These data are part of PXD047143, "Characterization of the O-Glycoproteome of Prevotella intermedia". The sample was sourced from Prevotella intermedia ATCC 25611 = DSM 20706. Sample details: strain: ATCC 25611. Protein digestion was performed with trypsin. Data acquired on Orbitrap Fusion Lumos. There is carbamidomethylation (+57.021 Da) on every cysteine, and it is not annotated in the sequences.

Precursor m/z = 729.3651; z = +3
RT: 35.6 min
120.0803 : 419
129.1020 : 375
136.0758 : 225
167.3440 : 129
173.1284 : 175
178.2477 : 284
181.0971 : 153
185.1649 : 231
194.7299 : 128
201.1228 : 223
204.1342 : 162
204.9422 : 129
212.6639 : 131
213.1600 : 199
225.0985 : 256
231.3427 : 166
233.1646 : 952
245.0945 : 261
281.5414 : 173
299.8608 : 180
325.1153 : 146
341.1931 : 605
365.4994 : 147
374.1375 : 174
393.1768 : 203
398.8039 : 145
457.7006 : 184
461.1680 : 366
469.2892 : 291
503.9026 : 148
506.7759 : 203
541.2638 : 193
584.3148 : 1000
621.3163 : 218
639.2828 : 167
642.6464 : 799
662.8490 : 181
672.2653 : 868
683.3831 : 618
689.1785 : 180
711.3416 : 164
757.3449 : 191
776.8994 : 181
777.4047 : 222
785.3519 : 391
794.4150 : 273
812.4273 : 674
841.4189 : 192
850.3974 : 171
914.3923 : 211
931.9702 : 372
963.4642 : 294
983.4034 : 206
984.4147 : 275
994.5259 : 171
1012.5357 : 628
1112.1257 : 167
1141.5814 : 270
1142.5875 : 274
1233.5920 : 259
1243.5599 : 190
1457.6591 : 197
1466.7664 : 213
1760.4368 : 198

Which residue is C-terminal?
Lysine, i.e. K.

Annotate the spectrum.
ion	m/z
y2	204.1342
y3	341.1931
y4	469.2892
y5	584.3148
y6	683.3831
y7	812.4273
y9	1012.5357
y9(2+)	506.7759
y10	1141.5814
y14(2+)	776.8994
y15(2+)	841.4189
y17(2+)	963.4642
y17(3+)	642.6464
y1-18	129.1020
y7-18	794.4150
y9-18	994.5259
b8-18	914.3923
b11-18	1243.5599
a2	233.1646
internal SI-28	173.1284
internal SI	201.1228
internal PM[Oxidation]	245.0945
internal PM[Oxidation]E	374.1375
internal PM[Oxidation]ES	461.1680
internal PNIES	541.2638
internal PM[Oxidation]ESPN	672.2653
immonium F	120.0803
y14(2+)+i	777.4047
y10+i	1142.5875

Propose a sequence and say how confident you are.
* IFPM[Oxidation]ESPNIESIEVN[Deamidated]KHGK [fairly confident]